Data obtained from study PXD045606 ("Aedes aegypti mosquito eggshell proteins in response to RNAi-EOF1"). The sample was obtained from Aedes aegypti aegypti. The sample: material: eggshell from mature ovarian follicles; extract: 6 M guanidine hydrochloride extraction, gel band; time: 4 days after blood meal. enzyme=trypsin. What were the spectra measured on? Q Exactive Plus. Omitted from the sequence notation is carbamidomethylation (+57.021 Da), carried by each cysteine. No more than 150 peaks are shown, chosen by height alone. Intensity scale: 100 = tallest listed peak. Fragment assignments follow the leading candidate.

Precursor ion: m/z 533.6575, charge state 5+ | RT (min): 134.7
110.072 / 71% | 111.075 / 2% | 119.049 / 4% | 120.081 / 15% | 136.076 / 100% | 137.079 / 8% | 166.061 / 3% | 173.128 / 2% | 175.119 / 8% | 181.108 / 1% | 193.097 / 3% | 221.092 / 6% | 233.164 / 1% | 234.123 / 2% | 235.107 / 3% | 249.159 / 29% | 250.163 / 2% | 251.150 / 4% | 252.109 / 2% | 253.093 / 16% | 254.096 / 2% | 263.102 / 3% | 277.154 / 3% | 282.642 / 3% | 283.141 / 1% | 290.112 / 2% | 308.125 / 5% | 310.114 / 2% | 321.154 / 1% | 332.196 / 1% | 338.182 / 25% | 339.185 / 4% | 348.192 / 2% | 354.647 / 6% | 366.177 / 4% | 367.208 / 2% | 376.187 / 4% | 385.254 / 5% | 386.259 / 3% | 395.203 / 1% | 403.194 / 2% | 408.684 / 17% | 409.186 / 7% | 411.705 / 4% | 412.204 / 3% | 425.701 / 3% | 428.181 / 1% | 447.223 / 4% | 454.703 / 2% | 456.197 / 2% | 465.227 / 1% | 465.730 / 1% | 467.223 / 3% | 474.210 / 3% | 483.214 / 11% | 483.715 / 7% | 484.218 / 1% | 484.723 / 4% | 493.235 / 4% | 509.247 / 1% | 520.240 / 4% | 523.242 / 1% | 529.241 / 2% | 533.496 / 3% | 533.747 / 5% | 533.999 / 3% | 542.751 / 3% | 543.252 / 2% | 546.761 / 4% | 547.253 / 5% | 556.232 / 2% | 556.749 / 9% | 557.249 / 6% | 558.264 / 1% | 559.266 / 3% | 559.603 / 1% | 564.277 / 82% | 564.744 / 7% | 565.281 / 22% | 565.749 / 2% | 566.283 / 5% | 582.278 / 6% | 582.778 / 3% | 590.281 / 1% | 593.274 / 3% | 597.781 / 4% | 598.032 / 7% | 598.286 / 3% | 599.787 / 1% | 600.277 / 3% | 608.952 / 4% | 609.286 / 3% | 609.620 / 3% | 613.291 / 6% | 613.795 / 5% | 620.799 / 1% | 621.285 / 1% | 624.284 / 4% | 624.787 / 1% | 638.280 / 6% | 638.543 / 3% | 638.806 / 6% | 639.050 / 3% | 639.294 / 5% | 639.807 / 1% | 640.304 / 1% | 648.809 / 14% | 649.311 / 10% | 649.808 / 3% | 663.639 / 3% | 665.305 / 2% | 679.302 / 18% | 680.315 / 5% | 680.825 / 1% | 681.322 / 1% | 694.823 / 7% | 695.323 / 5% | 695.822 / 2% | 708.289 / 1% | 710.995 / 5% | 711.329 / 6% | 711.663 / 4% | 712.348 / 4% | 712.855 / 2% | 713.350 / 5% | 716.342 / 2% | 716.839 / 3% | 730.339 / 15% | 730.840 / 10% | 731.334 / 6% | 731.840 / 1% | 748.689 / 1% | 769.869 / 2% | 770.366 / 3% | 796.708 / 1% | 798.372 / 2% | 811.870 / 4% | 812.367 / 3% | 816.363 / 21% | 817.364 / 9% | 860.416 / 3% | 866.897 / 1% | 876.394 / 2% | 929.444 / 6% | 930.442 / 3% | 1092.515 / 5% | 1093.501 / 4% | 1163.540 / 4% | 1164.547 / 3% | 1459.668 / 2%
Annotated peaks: 136.08 is imm(Y), 564.28 is y4, 110.07 is imm(H), 249.16 is a2, 338.18 is y2, 565.28 is y4 13C, 816.36 is y6, 679.30 is y5, 408.68 is y6++, 253.09 is internal HD, 120.08 is imm(F), 817.36 is y6 13C, 137.08 is imm(Y) 13C, 175.12 is y1, 694.82 is b12++, 409.19 is y6++ 13C, 929.44 is y7, 711.33 is y17+++ 13C, 582.28 is y9++, 221.09 is internal YG, 695.32 is b12++ 13C, 308.13 is internal YGS, 547.25 is y4-NH3, 1092.52 is y8, 711.00 is y17+++, 566.28 is y4 13C2, 1163.54 is y9, 711.66 is y17+++ 13C2, 546.76 is y8++, 251.15 is internal LH, 366.18 is internal IHD, 447.22 is internal DFLA, 712.35 is y11++, 339.19 is y2 13C, 376.19 is b10+++, 582.78 is y9++ 13C, 263.10 is internal DF, 235.11 is internal AY, 282.64 is y4++, 930.44 is y7 13C, 1164.55 is y9 13C, 277.15 is b2, 193.10 is internal YG-CO, 559.27 is y13+++, 770.37 is y12++ 13C, 467.22 is y3, 769.87 is y12++, 348.19 is internal LAY, 712.86 is y11++ 13C, 665.31 is y16+++, 252.11 is internal HN, 250.16 is a2 13C, 111.08 is imm(H) 13C, 310.11 is internal GHD, 290.11 is internal YGS-H2O, 403.19 is b4-H2O, 529.24 is internal YIHD, 254.10 is internal HD 13C, 695.82 is b12++ 13C2, 456.20 is internal HNFG, 866.90 is y14++, 321.15 is y2-NH3, 395.20 is internal GSLH, 796.71 is y20+++, 332.20 is internal FLA, 559.60 is y13+++ 13C, 748.69 is y18+++, 465.23 is y7++, 283.14 is y4++ 13C, 465.73 is y7++ 13C, 621.29 is b11++
Candidate: LYGSLHNFGHDFLAYIHDPEYR (confident)
Modifications: none; Explained intensity: 68%